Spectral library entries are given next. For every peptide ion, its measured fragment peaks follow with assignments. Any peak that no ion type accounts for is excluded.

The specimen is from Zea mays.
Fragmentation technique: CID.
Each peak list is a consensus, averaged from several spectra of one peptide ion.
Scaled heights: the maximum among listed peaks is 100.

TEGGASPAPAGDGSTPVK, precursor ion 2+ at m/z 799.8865
343.228  12 = y3, 345.134  8 = b4, 388.176  10 = a5, 398.160  14 = b5-H2O,
416.170  24 = b5, 475.206  11 = a6, 485.190  35 = b6-H2O, 503.201  51 = b6,
548.776  17 = y12 2+, 588.326  12 = y6, 592.292  19 = y13 2+, 600.253  9 = b7,
643.295  6 = a8, 671.289  47 = b8, 684.830  36 = y16 2+, 749.351  7 = y17 2+,
760.372  16 = y8, 790.869  29 = precursor-H2O 2+, 831.410  7 = y9, 839.377  8 = b10,
928.459  79 = y10, 999.497  13 = y11, 1096.548  100 = y12, 1183.580  30 = y13,
1254.618  5 = y14, 1368.660  5 = y16
How sure: very strong

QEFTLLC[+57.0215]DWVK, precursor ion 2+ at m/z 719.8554
230.107  6 = a2, 241.077  3 = b2-NH3, 246.179  3 = y2, 258.103  9 = b2,
387.159  5 = b3-H2O, 388.145  10 = b3-NH3, 389.141  6 = int. LC[+57.0215]D, 405.171  14 = b3,
432.252  7 = y3, 462.136  5 = int. C[+57.0215]DW, 467.241  3 = y7 2+, 488.206  8 = b4-H2O,
489.189  34 = b4-NH3, 506.216  6 = b4, 547.279  14 = y4, 561.205  3 = int. C[+57.0215]DWV,
575.220  7 = int. LC[+57.0215]DW, 591.303  6 = y9 2+, 591.797  5 = y9 2+ isotope, 601.288  10 = b5-H2O,
602.271  16 = b5-NH3, 619.299  5 = b5, 707.307  68 = y5, 710.839  100 = precursor-H2O 2+,
714.369  9 = b6-H2O, 715.361  7 = b6-NH3, 732.379  4 = b6, 820.390  97 = y6,
933.473  55 = y7, 989.430  11 = b8-H2O, 1034.520  37 = y8, 1175.503  3 = b9-H2O,
1181.588  30 = y9, 1310.637  4 = y10
How sure: very strong

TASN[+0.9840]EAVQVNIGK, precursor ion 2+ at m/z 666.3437
504.183  16 = b5, 530.324  41 = y5, 575.226  24 = b6, 580.295  63 = y11 2+,
641.360  13 = y6-NH3, 657.336  23 = precursor-H2O 2+, 657.832  33 = precursor-NH3 2+, 658.324  27 = precursor-NH3 2+ isotope,
658.379  57 = y6, 757.448  63 = y7, 828.479  100 = y8, 901.409  13 = b9,
1072.558  17 = y10, 1141.567  20 = y11-H2O, 1159.586  29 = y11
How sure: very strong

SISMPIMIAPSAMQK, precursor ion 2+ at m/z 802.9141
270.139  34 = b3-H2O, 275.167  6 = y2, 288.150  46 = b3, 401.180  27 = b4-H2O,
455.261  10 = int. PIMI, 477.242  6 = y4, 516.239  9 = b5, 593.811  100 = y11 2+,
611.316  9 = b6-H2O, 659.328  29 = y12 2+, 661.323  93 = y6, 714.352  4 = y7-H2O,
732.360  100 = y7, 742.354  14 = b7-H2O, 760.362  14 = b7, 761.378  10 = b7 isotope,
794.383  8 = precursor-NH3 2+, 827.439  6 = y8-H2O, 845.440  73 = y8, 855.435  15 = b8-H2O,
873.449  5 = b8, 976.486  57 = y9, 1089.571  21 = y10, 1090.558  14 = y10 isotope,
1091.547  8 = y10 2nd isotope, 1186.616  81 = y11, 1404.682  8 = y13
How sure: very strong